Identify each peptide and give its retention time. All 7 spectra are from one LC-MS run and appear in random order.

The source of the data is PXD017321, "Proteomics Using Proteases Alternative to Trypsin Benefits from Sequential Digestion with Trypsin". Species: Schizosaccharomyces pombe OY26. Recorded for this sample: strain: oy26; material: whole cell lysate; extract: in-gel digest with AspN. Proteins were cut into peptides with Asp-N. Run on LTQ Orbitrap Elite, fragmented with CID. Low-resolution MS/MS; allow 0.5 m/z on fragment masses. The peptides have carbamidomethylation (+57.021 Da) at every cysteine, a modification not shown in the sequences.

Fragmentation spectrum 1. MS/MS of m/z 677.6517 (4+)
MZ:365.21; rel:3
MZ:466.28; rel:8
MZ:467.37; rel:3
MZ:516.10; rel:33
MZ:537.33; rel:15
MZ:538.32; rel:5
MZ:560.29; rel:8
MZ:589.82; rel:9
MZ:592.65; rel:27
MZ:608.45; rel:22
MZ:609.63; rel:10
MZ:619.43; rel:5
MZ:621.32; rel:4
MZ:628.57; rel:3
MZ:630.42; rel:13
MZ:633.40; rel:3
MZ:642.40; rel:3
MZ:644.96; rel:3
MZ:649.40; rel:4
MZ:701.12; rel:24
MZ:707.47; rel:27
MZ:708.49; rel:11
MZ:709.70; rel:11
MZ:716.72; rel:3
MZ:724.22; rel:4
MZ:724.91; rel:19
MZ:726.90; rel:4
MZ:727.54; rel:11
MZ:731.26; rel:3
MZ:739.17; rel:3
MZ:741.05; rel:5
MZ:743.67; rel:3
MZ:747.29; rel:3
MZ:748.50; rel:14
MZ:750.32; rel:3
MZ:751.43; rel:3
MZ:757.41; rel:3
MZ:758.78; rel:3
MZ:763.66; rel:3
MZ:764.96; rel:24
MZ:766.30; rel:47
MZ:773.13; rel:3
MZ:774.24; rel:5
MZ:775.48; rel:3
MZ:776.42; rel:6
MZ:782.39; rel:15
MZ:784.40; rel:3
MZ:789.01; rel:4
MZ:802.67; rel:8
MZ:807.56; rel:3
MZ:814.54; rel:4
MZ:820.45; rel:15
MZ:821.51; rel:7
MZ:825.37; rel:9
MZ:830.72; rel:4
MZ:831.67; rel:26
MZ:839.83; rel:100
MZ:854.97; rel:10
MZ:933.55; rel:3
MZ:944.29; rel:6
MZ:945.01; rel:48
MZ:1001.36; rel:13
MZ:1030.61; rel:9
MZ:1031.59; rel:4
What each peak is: 365.21 (y3 +FAK); 466.28 (y4 +T); 537.33 (y5 +A); 608.45 (y6 +A); 707.47 (y7 +V); 820.45 (y8 +I); 933.55 (y9 +L); 1030.61 (y10 +P); 516.10 (y10++); 709.70 (b13++); 766.30 (b14++ +L); 839.83 (b15++ +F); 592.65 (b16+++ +P); 945.01 (b17++ +L); 1001.36 (b18++ +I); 538.32 (y5 M+1); 609.63 (y6 M+1); 708.49 (y7 M+1); 821.51 (y8 M+1); 1031.59 (y10 M+1)
Assignment: DAKKVKVYGEVSLLFPLIVAATFAK
Estimated probability: 0.99
RT: 121.1 min

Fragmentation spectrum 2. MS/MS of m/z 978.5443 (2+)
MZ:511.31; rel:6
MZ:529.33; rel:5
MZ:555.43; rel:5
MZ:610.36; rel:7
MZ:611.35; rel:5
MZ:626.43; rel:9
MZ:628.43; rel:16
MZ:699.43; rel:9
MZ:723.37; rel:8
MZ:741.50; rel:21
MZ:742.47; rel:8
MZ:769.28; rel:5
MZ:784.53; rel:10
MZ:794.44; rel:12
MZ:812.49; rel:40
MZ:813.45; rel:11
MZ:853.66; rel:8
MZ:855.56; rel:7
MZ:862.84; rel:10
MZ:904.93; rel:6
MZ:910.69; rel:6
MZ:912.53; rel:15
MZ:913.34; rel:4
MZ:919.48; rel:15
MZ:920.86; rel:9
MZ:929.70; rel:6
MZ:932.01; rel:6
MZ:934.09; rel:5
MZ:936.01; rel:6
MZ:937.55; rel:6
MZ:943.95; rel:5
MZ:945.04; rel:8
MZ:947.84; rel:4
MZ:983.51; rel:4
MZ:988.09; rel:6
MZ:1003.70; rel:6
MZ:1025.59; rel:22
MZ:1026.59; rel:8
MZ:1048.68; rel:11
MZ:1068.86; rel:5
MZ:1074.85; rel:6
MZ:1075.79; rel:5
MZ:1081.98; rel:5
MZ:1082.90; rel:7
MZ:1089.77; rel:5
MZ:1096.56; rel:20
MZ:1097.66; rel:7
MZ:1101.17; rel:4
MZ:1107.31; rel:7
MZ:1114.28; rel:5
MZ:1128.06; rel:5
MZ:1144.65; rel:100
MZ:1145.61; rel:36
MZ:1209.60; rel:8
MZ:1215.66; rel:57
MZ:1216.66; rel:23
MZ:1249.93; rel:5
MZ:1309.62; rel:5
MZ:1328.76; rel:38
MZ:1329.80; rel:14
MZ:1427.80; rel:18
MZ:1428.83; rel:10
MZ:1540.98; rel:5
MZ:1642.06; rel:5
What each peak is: 813.45 (y7); 1144.65 (y10 +PAY); 1215.66 (y11 +A); 1328.76 (y12 +I); 1427.80 (y13 +V); 1540.98 (y14 +L); 1642.06 (y15 +T); 529.33 (b5); 628.43 (b6 +V); 741.50 (b7 +I); 812.49 (b8 +A); 511.31 (b5-H2O); 610.36 (b6-H2O); 723.37 (b7-H2O); 794.44 (b8-H2O); 853.66 (b16-H2O++); 784.53 (a8); 742.47 (b7 M+1); 1145.61 (y10 M+1); 1216.66 (y11 M+1); 1329.80 (y12 M+1); 1428.83 (y13 M+1)
Assignment: DAKTLVIAPAYTTHLQLT
Estimated probability: 0.99
RT: 94.9 min

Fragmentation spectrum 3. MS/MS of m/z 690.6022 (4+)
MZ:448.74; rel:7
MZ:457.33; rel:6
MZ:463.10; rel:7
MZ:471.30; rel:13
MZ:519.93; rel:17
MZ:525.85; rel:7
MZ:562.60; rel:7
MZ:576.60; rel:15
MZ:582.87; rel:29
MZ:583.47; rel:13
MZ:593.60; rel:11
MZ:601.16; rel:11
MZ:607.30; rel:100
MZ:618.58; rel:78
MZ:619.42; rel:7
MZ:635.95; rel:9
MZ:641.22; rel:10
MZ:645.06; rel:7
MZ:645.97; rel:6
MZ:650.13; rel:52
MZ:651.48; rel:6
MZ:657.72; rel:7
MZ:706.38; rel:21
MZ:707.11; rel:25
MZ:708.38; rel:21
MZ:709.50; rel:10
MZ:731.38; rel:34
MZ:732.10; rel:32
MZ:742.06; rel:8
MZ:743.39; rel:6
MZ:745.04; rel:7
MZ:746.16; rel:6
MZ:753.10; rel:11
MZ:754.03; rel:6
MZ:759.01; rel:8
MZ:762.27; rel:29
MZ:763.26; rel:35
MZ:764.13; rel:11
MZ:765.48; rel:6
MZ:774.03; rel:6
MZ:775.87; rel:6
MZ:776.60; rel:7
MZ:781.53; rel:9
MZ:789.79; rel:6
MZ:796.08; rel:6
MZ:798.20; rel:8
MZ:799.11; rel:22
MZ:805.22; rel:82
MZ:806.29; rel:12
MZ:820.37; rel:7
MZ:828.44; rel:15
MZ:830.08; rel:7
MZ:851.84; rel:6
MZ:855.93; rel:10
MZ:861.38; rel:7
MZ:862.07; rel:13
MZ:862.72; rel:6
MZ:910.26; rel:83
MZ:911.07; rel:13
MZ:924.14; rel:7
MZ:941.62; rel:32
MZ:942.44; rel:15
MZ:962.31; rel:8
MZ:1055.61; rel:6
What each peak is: 651.48 (y6); 708.38 (y7 +G); 582.87 (y10++ +NWR); 618.58 (y11++ +A); 731.38 (y13++ +IL); 805.22 (y14++ +F); 910.26 (y16++ +PL); 607.30 (y16+++); 828.44 (b7); 941.62 (b8 +L); 471.30 (b8++); 519.93 (b9++ +P); 576.60 (b10++ +L); 650.13 (b11++ +F); 706.38 (b12++ +I); 763.26 (b13++ +L); 855.93 (b15++ +AN); 753.10 (b19+++); 709.50 (y7 M+1); 942.44 (b8 M+1)
Assignment: DFNHGEQLPLFILANWRGFSGGQR
Estimated probability: 0.99
RT: 117.4 min

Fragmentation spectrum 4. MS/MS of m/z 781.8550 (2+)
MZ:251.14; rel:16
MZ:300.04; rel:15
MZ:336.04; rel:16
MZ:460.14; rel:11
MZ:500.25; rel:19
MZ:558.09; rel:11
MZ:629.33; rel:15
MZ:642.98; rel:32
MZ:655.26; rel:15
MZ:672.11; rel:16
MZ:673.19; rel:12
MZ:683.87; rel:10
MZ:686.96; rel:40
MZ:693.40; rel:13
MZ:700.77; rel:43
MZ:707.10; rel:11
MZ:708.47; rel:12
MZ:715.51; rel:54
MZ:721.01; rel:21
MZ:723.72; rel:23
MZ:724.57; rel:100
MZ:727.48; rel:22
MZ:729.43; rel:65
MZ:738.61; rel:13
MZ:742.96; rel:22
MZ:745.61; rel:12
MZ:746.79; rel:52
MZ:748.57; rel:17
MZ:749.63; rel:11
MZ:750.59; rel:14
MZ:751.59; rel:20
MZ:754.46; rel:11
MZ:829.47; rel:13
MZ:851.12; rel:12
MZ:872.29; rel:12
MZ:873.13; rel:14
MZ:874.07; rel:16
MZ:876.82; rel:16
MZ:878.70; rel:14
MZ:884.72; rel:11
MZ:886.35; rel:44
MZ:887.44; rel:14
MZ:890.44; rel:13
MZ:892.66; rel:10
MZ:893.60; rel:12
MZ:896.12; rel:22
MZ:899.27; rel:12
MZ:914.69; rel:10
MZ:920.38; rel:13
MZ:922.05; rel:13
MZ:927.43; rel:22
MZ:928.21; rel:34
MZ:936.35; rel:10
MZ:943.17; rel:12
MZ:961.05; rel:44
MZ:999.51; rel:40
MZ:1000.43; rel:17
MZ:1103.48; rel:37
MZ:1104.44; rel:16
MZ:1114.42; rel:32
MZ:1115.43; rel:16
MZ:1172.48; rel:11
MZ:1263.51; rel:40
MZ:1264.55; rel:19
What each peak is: 300.04 (y3 +HGS); 460.14 (y4 +C); 673.19 (y6 +NV); 829.47 (y7 +R); 886.35 (y8 +G); 999.51 (y9 +L); 500.25 (y9++); 1114.42 (y10 +D); 642.98 (y12++ +GI); 724.57 (y13++ +Y); 336.04 (b3 +DYG); 890.44 (b8); 1103.48 (b10 +NV); 1263.51 (b11 +C); 700.77 (b12++ +H); 729.43 (b13++ +G); 872.29 (b8-H2O); 251.14 (a2); 887.44 (y8 M+1); 1000.43 (y9 M+1); 1104.44 (b10 M+1); 1115.43 (y10 M+1); 1264.55 (b11 M+1)
Assignment: DYGIDLGRNVCHGS
Estimated probability: 0.99
RT: 69.8 min

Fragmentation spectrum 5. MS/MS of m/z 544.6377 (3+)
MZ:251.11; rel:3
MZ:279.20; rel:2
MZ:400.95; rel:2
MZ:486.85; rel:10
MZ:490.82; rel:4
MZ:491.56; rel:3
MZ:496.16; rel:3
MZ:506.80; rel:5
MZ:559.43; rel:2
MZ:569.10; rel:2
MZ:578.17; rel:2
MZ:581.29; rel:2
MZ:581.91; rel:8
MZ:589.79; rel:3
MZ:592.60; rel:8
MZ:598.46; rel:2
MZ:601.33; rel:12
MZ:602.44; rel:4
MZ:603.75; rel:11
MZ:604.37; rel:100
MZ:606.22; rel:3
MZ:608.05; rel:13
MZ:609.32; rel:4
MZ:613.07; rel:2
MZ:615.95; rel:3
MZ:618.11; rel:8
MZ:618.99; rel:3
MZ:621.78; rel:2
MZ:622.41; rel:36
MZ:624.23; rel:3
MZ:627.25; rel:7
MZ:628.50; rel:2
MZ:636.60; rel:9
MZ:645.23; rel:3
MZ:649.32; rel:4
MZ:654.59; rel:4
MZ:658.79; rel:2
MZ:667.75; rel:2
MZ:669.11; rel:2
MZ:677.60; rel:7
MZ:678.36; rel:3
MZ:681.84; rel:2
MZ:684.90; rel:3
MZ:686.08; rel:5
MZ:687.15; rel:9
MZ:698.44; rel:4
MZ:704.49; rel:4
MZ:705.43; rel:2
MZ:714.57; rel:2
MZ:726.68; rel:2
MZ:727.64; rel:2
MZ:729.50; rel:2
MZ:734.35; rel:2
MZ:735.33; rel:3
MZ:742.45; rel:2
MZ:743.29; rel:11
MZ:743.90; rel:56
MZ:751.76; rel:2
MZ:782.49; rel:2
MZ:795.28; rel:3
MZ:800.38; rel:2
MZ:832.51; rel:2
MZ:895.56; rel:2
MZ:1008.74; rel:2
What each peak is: 800.38 (y7); 400.95 (y7++); 677.60 (y12++); 704.49 (b6); 832.51 (b7 +K); 622.41 (b11++); 687.15 (b12++ +E); 743.90 (b13++ +L); 251.11 (a2); 705.43 (b6 M+1)
Assignment: DYAKLLKPKADELQ
Estimated probability: 0.99
RT: 63.9 min

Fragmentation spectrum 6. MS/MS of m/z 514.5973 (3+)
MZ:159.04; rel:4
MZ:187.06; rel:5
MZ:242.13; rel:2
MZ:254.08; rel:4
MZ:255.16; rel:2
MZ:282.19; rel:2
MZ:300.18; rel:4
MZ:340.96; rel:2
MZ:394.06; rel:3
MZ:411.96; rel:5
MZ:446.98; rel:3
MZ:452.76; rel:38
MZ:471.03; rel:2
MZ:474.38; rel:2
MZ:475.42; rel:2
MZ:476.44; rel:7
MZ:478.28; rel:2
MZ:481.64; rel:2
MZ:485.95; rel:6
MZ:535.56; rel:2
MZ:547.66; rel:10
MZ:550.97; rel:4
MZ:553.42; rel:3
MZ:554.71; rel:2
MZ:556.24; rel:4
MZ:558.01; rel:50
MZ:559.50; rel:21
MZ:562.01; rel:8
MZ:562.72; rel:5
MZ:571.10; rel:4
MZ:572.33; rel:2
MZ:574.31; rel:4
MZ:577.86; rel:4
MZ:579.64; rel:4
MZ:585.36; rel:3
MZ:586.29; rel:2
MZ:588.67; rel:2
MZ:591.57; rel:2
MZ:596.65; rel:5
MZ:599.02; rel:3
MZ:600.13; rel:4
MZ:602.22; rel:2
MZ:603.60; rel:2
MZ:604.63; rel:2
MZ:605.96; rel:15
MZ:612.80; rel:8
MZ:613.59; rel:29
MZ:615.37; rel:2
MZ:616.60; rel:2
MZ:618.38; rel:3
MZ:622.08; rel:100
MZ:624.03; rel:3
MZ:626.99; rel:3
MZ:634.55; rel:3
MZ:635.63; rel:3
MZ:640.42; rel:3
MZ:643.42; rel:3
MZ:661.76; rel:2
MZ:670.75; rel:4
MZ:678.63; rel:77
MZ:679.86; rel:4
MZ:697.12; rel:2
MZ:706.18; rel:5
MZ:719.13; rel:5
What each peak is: 558.01 (y8++); 622.08 (y9++ +Q); 678.63 (y10++ +I); 452.76 (y10+++); 187.06 (b2 +DA); 300.18 (b3 +I); 159.04 (a2)
Assignment: DAIQYEFRQKML
Estimated probability: 0.99
RT: 78.9 min

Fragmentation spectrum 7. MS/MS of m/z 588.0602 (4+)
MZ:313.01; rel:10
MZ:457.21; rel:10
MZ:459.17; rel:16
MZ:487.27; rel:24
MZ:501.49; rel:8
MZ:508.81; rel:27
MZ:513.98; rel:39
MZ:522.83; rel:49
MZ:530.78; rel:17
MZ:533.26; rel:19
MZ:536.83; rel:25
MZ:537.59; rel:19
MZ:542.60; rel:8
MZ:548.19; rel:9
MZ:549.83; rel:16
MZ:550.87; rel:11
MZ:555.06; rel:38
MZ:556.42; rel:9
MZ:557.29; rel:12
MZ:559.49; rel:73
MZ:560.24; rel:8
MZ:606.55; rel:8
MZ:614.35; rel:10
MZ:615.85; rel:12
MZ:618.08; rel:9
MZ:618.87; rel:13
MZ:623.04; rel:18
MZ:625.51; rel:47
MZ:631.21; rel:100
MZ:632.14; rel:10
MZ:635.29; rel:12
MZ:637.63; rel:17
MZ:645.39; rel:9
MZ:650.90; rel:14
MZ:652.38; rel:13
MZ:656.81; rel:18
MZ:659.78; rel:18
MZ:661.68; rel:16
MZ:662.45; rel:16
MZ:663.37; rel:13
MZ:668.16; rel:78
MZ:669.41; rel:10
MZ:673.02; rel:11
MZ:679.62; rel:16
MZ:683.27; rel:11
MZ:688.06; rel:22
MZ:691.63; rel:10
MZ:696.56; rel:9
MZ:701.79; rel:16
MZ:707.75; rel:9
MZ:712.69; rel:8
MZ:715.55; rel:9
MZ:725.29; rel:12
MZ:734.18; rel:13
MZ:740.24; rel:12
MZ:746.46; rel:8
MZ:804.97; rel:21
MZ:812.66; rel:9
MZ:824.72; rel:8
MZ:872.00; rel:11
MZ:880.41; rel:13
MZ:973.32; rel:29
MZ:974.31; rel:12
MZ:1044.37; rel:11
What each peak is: 501.49 (y5); 623.04 (y11++); 679.62 (y12++ +I); 631.21 (y17+++); 459.17 (b4); 556.42 (b5 +P); 712.69 (b12++); 725.29 (y7 or b7-NH3)
Assignment: DSKQPGESYIYRSIHSAGKLL
Estimated probability: 0.99
RT: 78.1 min